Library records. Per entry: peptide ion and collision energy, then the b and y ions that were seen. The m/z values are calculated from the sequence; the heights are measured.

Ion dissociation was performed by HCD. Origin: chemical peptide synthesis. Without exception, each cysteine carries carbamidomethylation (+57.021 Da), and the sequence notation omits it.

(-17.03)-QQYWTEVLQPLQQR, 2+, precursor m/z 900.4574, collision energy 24
175.119: 3 (y1)
303.178: 8 (y2)
403.161: 11 (b3)
431.236: 6 (y3)
544.320: 3 (y4)
589.241: 21 (b4)
641.373: 100 (y5)
690.288: 8 (b5)
699.380: 4 (y11 2+)
769.432: 34 (y6)
819.331: 13 (b6)
882.516: 27 (y7)
918.399: 34 (b7)
981.584: 13 (y8)
1031.483: 10 (b8)
1110.627: 8 (y9)
1211.674: 16 (y10)

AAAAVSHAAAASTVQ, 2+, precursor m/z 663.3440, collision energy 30
143.081: 5 (b2)
147.076: 100 (y1)
214.119: 5 (b3)
246.145: 33 (y2)
285.156: 6 (b4)
347.193: 3 (y3)
375.698: 8 (b9 2+)
384.224: 3 (b5)
411.217: 21 (b10 2+)
434.225: 7 (y4)
446.735: 20 (b11 2+)
471.256: 2 (b6)
490.251: 4 (b12 2+)
590.309: 2 (b14 2+)
608.315: 10 (b7)
679.352: 17 (b8)
750.389: 25 (b9)
821.426: 39 (b10)
892.464: 46 (b11)
979.496: 13 (b12)
1080.543: 8 (b13)
1179.612: 10 (b14)

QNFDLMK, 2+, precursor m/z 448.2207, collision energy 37
147.113: 100 (y1)
243.109: 5 (b2)
278.153: 72 (y2)
391.237: 30 (y3)
506.264: 32 (y4)
653.333: 17 (y5)
767.376: 4 (y6)

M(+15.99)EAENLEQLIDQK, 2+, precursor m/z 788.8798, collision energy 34
147.113: 27 (y1)
275.171: 68 (y2)
277.085: 100 (b2)
348.122: 86 (b3)
390.198: 94 (y3)
477.165: 21 (b4)
503.282: 55 (y4)
591.208: 10 (b5)
616.366: 43 (y5)
704.292: 12 (b6)
744.425: 23 (y6)
833.335: 4 (b7)
873.468: 34 (y7)
961.393: 3 (b8)
986.552: 20 (y8)
1074.477: 1 (b9)
1100.595: 22 (y9)
1229.637: 18 (y10)
1300.674: 17 (y11)
1429.717: 1 (y12)

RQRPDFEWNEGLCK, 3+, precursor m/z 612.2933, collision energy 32
147.113: 21 (y1)
221.138: 4 (b3 2+)
307.143: 44 (y2)
327.178: 50 (b5 2+)
420.228: 4 (y3)
441.268: 4 (b3)
465.233: 15 (b7 2+)
477.249: 10 (y4)
558.273: 6 (b8 2+)
606.292: 10 (y5)
615.294: 25 (b9 2+)
653.348: 8 (b5)
679.815: 23 (b10 2+)
708.326: 100 (b11 2+)
720.334: 6 (y6)
764.868: 54 (b12 2+)
844.884: 12 (b13 2+)
906.414: 6 (y7)
1182.525: 8 (y9)

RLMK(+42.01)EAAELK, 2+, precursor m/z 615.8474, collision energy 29
147.113: 32 (y1)
260.197: 46 (y2)
350.694: 4 (b5 2+)
386.213: 12 (b6 2+)
389.239: 5 (y3)
401.233: 2 (b3)
421.731: 9 (b7 2+)
460.277: 3 (y4)
486.253: 5 (b8 2+)
531.314: 5 (y5)
571.338: 3 (b4)
660.356: 2 (y6)
700.381: 12 (b5)
771.418: 13 (b6)
842.455: 21 (b7)
971.498: 100 (b8)
1084.582: 31 (b9)

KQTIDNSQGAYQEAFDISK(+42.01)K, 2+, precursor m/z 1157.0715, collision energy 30
147.113: 10 (y1)
257.161: 20 (b2)
317.218: 59 (y2)
358.208: 6 (b3)
404.250: 100 (y3)
471.293: 17 (b4)
517.334: 72 (y4)
586.320: 39 (b5)
632.361: 47 (y5)
700.362: 16 (b6)
779.430: 29 (y6)
787.394: 5 (b7)
850.467: 32 (y7)
898.908: 6 (b16 2+)
915.453: 21 (b8)
955.450: 4 (b17 2+)
972.474: 6 (b9)
979.509: 24 (y8)
1043.512: 28 (b10)
1084.019: 6 (b19 2+)
1093.024: 4 (y19 2+)
1107.568: 23 (y9)
1206.575: 18 (b11)
1270.631: 27 (y10)
1334.634: 11 (b12)
1341.668: 11 (y11)
1398.690: 39 (y12)
1463.676: 6 (b13)
1526.749: 5 (y13)
1534.713: 5 (b14)
1613.781: 6 (y14)
1727.823: 6 (y15)
1796.809: 10 (b16)
1842.850: 5 (y16)